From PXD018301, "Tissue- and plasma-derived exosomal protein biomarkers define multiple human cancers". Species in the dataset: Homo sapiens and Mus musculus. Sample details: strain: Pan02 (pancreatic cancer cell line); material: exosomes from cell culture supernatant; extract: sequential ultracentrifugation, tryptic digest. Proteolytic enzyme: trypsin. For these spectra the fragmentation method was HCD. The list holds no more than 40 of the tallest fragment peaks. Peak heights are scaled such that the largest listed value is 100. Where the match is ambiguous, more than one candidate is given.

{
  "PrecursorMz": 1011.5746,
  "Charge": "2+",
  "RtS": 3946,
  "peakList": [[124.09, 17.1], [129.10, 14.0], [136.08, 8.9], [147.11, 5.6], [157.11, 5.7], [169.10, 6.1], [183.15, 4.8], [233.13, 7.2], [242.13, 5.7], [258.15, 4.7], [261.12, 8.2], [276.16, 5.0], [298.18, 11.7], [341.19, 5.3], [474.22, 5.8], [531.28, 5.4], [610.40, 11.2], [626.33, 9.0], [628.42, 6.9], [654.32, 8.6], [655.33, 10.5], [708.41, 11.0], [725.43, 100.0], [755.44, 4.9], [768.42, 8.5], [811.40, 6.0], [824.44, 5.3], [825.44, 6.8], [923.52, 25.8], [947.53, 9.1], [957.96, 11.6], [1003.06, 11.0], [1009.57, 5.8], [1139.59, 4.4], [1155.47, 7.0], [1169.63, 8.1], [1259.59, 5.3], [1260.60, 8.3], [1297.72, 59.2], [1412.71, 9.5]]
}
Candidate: RQVLLN[Deamidated]GVQPSRADALVGK (0.85); alternatively anything else (0.15)
Chemical formula: C87H152N28O27
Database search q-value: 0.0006
Taxon: Bos taurus
Observed mass: 2021.135 Da
Fragment ions: 147.11 y1 +K; 1297.72 y13; 610.40 b5; 725.43 b6 +N[Deamidated]; 1009.57 b9 +GVQ; 768.42 b14++; 129.10 y1-H2O; 708.41 b6-NH3; 1003.06 p-NH3++